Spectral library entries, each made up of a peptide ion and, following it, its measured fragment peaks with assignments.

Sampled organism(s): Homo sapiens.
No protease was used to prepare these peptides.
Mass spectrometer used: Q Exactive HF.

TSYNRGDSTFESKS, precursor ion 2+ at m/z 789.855
{120.08, 0.16} (imm. F)
{129.10, 1.00}
{136.08, 0.06} (imm. Y)
{161.09, 0.03} (a2+)
{171.11, 0.02}
{189.09, 0.04} (b2+)
{198.12, 0.10}
{216.13, 0.46} (y2-H2O+)
{217.13, 0.03}
{226.12, 0.03}
{234.14, 0.18} (y2+)
{277.12, 0.04} (int FE)
{303.17, 0.05} (y3-H2O+)
{309.16, 0.03}
{321.18, 0.20} (y3+)
{327.17, 0.04} (int ESK-H2O)
{345.18, 0.03} (int ESK)
{364.15, 0.02} (int FES)
{373.17, 0.03}
{432.21, 0.04} (y4-H2O+)
{450.22, 0.05} (y4+)
{465.20, 0.02}
{474.22, 0.02}
{482.71, 0.03} (b9-H2O++)
{551.25, 0.03}
{556.25, 0.02} (b10-H2O++)
{597.29, 0.04} (y5+)
{622.30, 0.04} (b5+)
{629.77, 0.02} (b11++)
{664.29, 0.02} (b12-H2O++)
{695.82, 0.02} (y12++)
{728.34, 0.04} (b13-H2O++)
{737.33, 0.03} (b13++)
{746.35, 0.08}
{746.82, 0.04}
{767.84, 0.03}
{771.84, 0.03}
{780.85, 0.14} (precursor-H2O++)
{781.34, 0.13} (precursor-NH3++)
{785.37, 0.04} (y7+)
{794.35, 0.17} (b7+)
{881.37, 0.05} (b8+)
{882.38, 0.02} (y8-H2O+)
{938.41, 0.02}
{954.42, 0.03}
{957.40, 0.02} (y9+)
{964.41, 0.06} (b9-H2O+)
{982.43, 0.14} (b9+)
{1070.46, 0.02}
{1085.46, 0.03}
{1101.49, 0.09} (a10+)
{1102.47, 0.03}
{1129.50, 0.20} (b10+)
{1130.47, 0.08}
{1157.49, 0.03}
{1214.50, 0.02}
{1230.55, 0.13}
{1241.52, 0.02} (b11-NH3+)
{1258.53, 0.54} (b11+)
{1301.58, 0.02}
{1317.57, 0.10} (a12+)
{1327.56, 0.09} (b12-H2O+)
{1345.56, 0.30} (b12+)
{1362.59, 0.02}
Probability correct: 0.99